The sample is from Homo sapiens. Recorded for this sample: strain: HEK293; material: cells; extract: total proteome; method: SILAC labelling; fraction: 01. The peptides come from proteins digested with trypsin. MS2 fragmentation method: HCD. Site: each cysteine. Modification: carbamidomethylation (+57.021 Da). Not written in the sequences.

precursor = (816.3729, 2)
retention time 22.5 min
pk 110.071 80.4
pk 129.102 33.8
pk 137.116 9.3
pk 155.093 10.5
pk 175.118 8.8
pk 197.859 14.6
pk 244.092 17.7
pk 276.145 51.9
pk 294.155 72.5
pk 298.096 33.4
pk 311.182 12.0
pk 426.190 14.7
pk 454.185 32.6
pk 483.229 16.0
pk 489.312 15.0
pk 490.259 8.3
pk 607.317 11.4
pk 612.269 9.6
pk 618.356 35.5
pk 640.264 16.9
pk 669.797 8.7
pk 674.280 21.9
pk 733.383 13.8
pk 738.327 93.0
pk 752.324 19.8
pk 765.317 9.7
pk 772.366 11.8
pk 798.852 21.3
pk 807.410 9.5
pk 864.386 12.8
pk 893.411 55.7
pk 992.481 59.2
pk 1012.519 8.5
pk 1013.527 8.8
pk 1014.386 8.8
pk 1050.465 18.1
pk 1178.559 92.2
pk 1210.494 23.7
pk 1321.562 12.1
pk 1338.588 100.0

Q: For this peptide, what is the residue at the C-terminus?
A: That is lysine (K).

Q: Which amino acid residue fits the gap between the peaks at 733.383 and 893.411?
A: Difference 160.028, in line with cysteine (C) with carbamidomethylation (residue mass 160.031).

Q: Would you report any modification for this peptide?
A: No, there is none to report.

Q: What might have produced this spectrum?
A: GVHCWVCDESVRK (99%)

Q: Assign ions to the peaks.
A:
110.071: immonium H
129.102: a2
276.145: b3-H2O
294.155: b3
298.096: HC internal
426.190: a4
454.185: b4
489.312: y4
612.269: a5
618.356: y5
640.264: b5
669.797: y10²⁺
733.383: y6
738.327: y11²⁺
893.411: y7
992.481: y8
1014.386: b8
1178.559: y9
1321.562: y10-NH3
1338.588: y10